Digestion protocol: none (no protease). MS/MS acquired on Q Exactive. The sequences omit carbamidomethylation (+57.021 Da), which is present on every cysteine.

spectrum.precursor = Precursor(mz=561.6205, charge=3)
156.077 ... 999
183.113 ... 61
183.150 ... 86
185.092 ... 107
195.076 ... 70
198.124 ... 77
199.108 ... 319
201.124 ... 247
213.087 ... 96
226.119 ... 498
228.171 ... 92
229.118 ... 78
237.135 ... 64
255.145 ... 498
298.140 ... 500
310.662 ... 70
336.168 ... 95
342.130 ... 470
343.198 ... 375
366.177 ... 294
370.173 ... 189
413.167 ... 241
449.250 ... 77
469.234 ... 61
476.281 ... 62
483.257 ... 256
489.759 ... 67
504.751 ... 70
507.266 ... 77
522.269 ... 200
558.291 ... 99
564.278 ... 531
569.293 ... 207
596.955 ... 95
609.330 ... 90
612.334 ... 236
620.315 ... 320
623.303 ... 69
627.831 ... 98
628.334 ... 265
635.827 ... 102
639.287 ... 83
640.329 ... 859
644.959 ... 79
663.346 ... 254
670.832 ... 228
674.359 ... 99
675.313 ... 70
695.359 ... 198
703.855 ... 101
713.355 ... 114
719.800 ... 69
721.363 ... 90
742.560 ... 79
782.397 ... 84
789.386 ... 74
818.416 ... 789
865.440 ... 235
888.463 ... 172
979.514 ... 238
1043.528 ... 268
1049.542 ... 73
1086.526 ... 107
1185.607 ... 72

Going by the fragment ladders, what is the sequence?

The precursor is at m/z 561.6205, its charge is 3+, and its neutral mass is 1681.840 Da.

The y series goes from the C-terminus, and its starting value is water plus a proton (19.018):
y1 156.077: +137.059 = H
y2 255.145: +99.068 = V
y3 370.173: +115.028 = D
y4 483.257: +113.084 = L/I
y5 620.315: +137.058 = H
y6 721.363: +101.048 = T
y7 818.416: +97.053 = P
y9 1043.528: +225.112 = maybe P + Q; order not shown
Whole peptide (MH+) minus the last y ion: 639.32 = an unresolved gap

b ions read from the N-terminal end; the starting point is a proton (1.007):
b2 228.171: +227.164 = maybe K + V; order not shown
b3 343.198: +115.027 = D
b5 569.293: +226.095 = maybe E + P; order not shown
b6 640.329: +71.036 = A
b8 865.440: +225.111 = maybe P + Q; order not shown

Reading, N- to C-terminus: [227.164 Da]D[226.095 Da]A[225.111 Da]PTHLDVH (unresolved stretches are given as masses). L = Leu or Ile.

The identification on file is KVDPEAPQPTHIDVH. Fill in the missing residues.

- KV: calculated 227.163, observed 227.164
- PE: calculated 226.095, observed 226.095
- PQ: calculated 225.111, observed 225.111
Peptide mass: 1681.842 Da (calculated).

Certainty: high, 99%
Fragment annotation: 156.08 = y1; 185.09 = internal-DP-CO; 198.12 = internal-PQ-CO; 199.11 = internal-PT; 201.12 = internal-ID-CO; 213.09 = internal-DP; 226.12 = internal-PQ; 228.17 = b2; 229.12 = internal-ID; 237.14 = y2-H2O; 255.15 = y2; 298.14 = internal-PEA; 310.66 = y5²⁺; 336.17 = internal-PTH; 342.13 = internal-DPE; 343.20 = b3; 366.18 = internal-HID; 370.17 = y3; 413.17 = internal-DPEA; 449.25 = internal-PTHI; 483.26 = y4; 522.27 = y9²⁺; 564.28 = internal-PTHID; 569.29 = b5; 612.33 = a6; 620.32 = y5; 623.30 = b6-NH3; 640.33 = b6; 663.35 = internal-PTHIDV; 670.83 = y12²⁺; 674.36 = internal-PQPTHI; 721.36 = y6; 818.42 = y7; 865.44 = b8; 1043.53 = y9